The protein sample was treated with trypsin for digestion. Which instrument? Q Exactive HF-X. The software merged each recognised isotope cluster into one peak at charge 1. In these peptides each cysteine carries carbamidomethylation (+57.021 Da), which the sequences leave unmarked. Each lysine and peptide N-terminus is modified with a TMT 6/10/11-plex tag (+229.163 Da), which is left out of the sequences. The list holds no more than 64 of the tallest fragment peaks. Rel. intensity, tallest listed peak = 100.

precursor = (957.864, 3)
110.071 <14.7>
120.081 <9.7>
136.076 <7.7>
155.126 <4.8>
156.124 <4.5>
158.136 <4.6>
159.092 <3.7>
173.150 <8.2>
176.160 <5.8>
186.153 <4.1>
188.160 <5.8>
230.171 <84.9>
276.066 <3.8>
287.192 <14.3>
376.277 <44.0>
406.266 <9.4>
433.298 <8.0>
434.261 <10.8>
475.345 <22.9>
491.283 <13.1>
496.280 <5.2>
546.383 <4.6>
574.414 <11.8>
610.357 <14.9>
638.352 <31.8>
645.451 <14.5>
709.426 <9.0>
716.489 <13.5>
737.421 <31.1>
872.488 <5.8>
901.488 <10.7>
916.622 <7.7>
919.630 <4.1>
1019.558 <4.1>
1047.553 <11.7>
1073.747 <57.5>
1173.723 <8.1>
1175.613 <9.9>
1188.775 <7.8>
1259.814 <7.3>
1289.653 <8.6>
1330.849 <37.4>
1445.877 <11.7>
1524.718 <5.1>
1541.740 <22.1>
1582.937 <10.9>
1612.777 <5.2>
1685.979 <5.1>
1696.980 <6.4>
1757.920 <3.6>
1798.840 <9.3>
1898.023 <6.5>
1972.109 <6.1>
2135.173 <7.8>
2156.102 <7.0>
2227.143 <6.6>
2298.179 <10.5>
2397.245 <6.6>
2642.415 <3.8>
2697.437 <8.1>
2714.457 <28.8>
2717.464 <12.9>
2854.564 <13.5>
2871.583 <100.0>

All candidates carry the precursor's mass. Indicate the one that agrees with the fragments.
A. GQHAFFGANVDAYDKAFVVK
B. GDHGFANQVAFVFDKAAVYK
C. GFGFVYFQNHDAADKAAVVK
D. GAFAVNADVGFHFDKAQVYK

C (GFGFVYFQNHDAADKAAVVK).

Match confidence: high, 99%
Labelled peaks: [(110.071, "immonium H"), (120.081, "immonium F"), (136.076, "immonium Y"), (230.171, "cleaved tag"), (287.192, "b1+"), (376.277, "y1+"), (406.266, "a2+"), (434.261, "b2+"), (475.345, "y2+"), (491.283, "b3+"), (574.414, "y3+"), (610.357, "a4+"), (638.352, "b4+"), (645.451, "y4+"), (709.426, "a5+"), (716.489, "y5+"), (737.421, "b5+"), (1019.558, "a7+"), (1047.553, "b7+"), (1073.747, "y6+"), (1175.613, "b8+"), (1188.775, "y7+"), (1259.814, "y8+"), (1289.653, "b9+"), (1330.849, "y9+"), (1445.877, "y10+"), (1524.718, "b11-NH3+"), (1541.740, "b11+"), (1582.937, "y11+"), (1612.777, "b12+"), (1696.980, "y12+"), (1798.840, "b14+"), (1972.109, "y14+"), (2135.173, "y15+"), (2156.102, "b15+"), (2227.143, "b16+"), (2298.179, "b17+"), (2397.245, "b18+"), (2871.583, "parent+")]